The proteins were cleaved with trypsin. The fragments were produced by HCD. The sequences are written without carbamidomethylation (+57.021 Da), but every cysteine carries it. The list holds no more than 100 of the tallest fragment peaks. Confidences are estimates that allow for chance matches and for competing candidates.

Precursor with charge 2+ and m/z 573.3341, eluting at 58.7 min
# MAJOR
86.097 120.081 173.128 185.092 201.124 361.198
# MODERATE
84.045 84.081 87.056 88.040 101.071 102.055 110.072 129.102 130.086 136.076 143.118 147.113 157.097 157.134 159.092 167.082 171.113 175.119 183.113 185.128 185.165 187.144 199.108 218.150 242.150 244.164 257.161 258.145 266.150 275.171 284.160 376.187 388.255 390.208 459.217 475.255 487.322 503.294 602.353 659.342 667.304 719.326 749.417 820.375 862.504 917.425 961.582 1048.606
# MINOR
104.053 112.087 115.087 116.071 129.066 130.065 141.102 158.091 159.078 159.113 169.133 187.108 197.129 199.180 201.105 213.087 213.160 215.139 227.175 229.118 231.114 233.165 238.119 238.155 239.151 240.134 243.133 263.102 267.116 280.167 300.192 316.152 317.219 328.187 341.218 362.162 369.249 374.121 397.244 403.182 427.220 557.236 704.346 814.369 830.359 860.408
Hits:
* PSVLFDVLQK, probability 99%
Modified residues: none
Elemental formula: C54H88N12O15
Mass error: +3.9 ppm
Bond coverage: 9 of 9
Precursor neutral mass: 1144.654 Da
Annotated peaks: 86.097 -> imm(L/I) | 185.092 -> b2+ | 120.081 -> imm(F) | 167.082 -> b2-H2O+ | 157.097 -> a2+ | 84.045 -> imm(Q-NH3) | 284.160 -> b3+ | 101.071 -> imm(Q) | 266.150 -> b3-H2O+ | 129.102 -> y1-H2O+ | 147.113 -> y1+ | 749.417 -> y6+ | 84.081 -> imm(K-NH3) | 275.171 -> y2+ | 862.504 -> y7+ | 258.145 -> y2-NH3+ | 388.255 -> y3+ | 376.187 -> int LFD | 130.086 -> y1-NH3+ | 1048.606 -> y9+ | 487.322 -> y4+ | 257.161 -> y2-H2O+ | 475.255 -> int VLFD | 88.040 -> imm(D) | 659.342 -> b6+ | 602.353 -> y5+ | 961.582 -> y8+ | 397.244 -> b4+ | 300.192 -> int SVL | 369.249 -> a4+ | 328.187 -> int DVL | 341.218 -> int VLQ